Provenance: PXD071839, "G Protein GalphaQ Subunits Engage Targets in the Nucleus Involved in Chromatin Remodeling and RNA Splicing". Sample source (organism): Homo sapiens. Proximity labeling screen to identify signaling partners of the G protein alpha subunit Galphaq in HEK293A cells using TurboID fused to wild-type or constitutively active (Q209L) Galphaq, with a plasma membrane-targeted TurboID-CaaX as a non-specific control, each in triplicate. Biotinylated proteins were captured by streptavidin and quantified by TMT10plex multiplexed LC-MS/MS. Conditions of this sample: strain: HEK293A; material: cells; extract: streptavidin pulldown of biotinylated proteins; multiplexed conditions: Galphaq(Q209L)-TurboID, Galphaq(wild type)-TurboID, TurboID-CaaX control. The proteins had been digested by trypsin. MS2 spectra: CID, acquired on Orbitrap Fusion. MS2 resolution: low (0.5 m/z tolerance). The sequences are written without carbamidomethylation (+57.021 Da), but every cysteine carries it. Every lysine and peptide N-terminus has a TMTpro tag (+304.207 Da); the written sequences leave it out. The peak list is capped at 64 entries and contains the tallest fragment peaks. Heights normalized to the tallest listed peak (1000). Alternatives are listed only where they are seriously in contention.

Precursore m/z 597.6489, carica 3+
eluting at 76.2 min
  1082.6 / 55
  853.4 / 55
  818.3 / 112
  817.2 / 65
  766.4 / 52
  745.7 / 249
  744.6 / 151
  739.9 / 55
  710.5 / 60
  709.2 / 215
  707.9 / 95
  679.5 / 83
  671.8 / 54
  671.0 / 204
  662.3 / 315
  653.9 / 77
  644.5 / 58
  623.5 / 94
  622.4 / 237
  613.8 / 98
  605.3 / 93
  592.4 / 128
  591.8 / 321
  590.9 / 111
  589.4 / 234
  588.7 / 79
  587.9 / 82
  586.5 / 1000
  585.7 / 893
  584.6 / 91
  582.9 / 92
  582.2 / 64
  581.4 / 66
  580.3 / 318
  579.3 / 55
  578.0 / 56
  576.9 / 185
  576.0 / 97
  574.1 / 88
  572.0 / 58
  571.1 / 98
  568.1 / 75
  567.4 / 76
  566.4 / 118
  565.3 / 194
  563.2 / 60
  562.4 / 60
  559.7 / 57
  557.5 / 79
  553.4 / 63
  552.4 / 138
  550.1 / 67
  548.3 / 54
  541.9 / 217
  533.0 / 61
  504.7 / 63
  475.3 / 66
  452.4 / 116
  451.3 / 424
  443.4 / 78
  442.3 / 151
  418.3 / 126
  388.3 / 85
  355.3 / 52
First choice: LSSSSSNDSGNK, probability 99%
Modifications: only the fixed ones
Formula: C60[13C]14H125N17[15N]4O29
Monoisotopic mass: 1789.9303 Da
Matched intensity: 38%
Source protein: Neuroblast differentiation-associated protein AHNAK (AHNAK, Q09666)
Position in protein: 5862-5873
Taxon: Homo sapiens
Order not shown by the fragments: L1-S3, N7-D8
Fragment assignments:
  1082.6 / 55 b8
  853.4 / 55 b6
  818.3 / 112 none
  817.2 / 65 none
  766.4 / 52 b5
  745.7 / 249 none
  744.6 / 151 none
  739.9 / 55 none
  710.5 / 60 none
  709.2 / 215 none
  707.9 / 95 none
  679.5 / 83 b4
  671.8 / 54 none
  671.0 / 204 b11(2+)
  662.3 / 315 none
  653.9 / 77 none
  644.5 / 58 none
  623.5 / 94 y3 13C
  622.4 / 237 y3
  613.8 / 98 b10(2+)
  605.3 / 93 none
  592.4 / 128 b3
  591.8 / 321 parent-18(3+)
  590.9 / 111 none
  589.4 / 234 none
  588.7 / 79 none
  587.9 / 82 none
  586.5 / 1000 none
  585.7 / 893 b9(2+)
  584.6 / 91 none
  582.9 / 92 none
  582.2 / 64 none
  581.4 / 66 none
  580.3 / 318 none
  579.3 / 55 none
  578.0 / 56 none
  576.9 / 185 none
  576.0 / 97 none
  574.1 / 88 none
  572.0 / 58 none
  571.1 / 98 none
  568.1 / 75 none
  567.4 / 76 none
  566.4 / 118 none
  565.3 / 194 y2
  563.2 / 60 none
  562.4 / 60 none
  559.7 / 57 none
  557.5 / 79 none
  553.4 / 63 none
  552.4 / 138 none
  550.1 / 67 none
  548.3 / 54 none
  541.9 / 217 b8(2+)
  533.0 / 61 none
  504.7 / 63 none
  475.3 / 66 b7-18(2+)
  452.4 / 116 y1 13C
  451.3 / 424 y1
  443.4 / 78 none
  442.3 / 151 none
  418.3 / 126 b1 or b6-18(2+)
  388.3 / 85 none
  355.3 / 52 y4(2+)